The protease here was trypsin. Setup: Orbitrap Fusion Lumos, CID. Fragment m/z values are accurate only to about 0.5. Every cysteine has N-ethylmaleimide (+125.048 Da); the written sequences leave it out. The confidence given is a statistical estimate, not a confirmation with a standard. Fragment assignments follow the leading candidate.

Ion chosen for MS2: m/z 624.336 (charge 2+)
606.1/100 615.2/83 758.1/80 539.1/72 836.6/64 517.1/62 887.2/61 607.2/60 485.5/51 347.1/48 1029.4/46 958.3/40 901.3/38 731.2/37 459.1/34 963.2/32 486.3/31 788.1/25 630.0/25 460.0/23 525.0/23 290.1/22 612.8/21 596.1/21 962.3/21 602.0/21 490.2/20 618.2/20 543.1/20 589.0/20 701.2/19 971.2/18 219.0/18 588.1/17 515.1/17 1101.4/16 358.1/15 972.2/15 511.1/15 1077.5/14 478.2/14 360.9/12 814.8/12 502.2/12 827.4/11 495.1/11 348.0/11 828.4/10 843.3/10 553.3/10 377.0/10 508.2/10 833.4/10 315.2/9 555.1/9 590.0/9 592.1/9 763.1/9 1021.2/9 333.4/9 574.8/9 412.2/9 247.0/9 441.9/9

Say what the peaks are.
347.1 → y3 +AEK
517.1 → y5 +GI
630.0 → y6 +I
701.2 → y7 +A
758.1 → y8 +G
887.2 → y9 +E
958.3 → y10 +A
1029.4 → y11 +A
515.1 → y11++
219.0 → b2 +FA
290.1 → b3 +A
360.9 → b4 +A
490.2 → b5 +E
618.2 → b7 +GA
731.2 → b8 +I
788.1 → b9 +G
901.3 → b10 +I
1101.4 → b12 +AE
615.2 → prec-H2O++

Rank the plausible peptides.
1. FAAAEGAIGIAEK | 99%

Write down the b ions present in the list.
b2, b3, b4, b5, b7, b8, b9, b10 and b12.

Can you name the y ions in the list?
y3, y5, y6, y7, y8, y9, y10 and y11.

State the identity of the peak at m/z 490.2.
m/z 490.2 is b5: the first 5 residues (FAAAE), charge 1+.